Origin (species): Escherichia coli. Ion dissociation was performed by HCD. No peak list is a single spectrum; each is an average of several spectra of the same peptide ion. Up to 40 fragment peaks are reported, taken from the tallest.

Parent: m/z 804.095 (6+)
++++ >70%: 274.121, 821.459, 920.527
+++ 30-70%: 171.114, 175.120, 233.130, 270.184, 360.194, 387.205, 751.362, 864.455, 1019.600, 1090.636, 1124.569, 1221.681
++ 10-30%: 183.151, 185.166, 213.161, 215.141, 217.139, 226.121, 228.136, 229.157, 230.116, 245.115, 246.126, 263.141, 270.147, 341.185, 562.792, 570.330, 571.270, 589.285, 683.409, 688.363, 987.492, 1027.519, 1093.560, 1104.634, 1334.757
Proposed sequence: VAVLSVTEGEDKPLKYPHMFAAASLMLLN[Deamidated]KVDLLPYLNFDVEK
Certainty: possible, 60%
Fragment assignments: {"y6": 751.362, "y7 +L": 864.455, "y8 +Y": 1027.519, "y9 +P": 1124.569, "y9 2+": 562.792, "b2 +VA": 171.114, "b3 +V": 270.184, "int. AAS": 230.116, "int. DKP": 341.185}